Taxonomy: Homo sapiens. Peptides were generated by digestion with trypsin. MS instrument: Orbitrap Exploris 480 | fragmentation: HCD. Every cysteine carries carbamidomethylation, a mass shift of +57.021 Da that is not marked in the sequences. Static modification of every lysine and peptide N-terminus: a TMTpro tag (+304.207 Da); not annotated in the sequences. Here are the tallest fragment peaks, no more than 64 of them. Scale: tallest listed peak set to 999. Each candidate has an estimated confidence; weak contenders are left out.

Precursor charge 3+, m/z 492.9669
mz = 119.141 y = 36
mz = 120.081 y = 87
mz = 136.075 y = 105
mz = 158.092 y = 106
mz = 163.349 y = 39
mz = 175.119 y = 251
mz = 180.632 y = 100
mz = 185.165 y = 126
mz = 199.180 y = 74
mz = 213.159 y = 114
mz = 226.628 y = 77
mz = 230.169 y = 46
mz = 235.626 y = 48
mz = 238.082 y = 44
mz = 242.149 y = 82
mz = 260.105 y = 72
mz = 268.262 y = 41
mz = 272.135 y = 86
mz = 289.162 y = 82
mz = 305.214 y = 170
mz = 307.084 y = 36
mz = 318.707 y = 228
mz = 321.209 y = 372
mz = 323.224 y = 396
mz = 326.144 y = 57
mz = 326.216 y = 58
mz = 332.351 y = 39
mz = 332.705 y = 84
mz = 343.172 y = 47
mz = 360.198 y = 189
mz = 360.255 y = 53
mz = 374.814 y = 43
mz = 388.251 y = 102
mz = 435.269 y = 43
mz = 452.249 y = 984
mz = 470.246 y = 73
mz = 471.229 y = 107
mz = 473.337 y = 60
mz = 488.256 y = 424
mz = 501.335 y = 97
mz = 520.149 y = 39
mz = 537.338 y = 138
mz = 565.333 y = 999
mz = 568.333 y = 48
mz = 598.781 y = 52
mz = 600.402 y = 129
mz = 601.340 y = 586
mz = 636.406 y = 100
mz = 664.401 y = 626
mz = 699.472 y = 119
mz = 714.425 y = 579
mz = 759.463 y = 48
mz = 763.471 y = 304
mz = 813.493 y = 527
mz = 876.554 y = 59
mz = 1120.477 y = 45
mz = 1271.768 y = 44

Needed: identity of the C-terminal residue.
R, that is, arginine.

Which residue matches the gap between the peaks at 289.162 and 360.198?
For a gap of 71.036, the match is alanine (A), with residue mass 71.037.

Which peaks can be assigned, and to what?
y1-NH3 = 158.092; y1 = 175.119; int LV-CO = 185.165; int LV = 213.159; int LQ = 242.149; y2-NH3 = 272.135; y2 = 289.162; tag ion = 305.214; y3-NH3 = 343.172; y3 = 360.198; b1 = 452.249; y4-H2O = 470.246; y4-NH3 = 471.229; y4 = 488.256; b2-CH4SO = 501.335; a2 = 537.338; b2 = 565.333; b3-CH4SO = 600.402; y5 = 601.340; a3 = 636.406; b3 = 664.401; b4-CH4SO = 699.472; y6 = 714.425; b4 = 763.471; y7 = 813.493; b5 = 876.554

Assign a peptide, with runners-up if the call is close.
M(ox)LVVLLQANR
Match confidence: near certain

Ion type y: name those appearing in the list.
y1, y2, y3, y4, y5, y6 and y7.

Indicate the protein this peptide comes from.
Annexin A5 (ANXA5, P08758), residues 152 to 161.

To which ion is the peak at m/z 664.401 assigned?
It is b3 at m/z 664.401: the first 3 residues (MLV), charge 1+.

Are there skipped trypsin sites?
None were missed.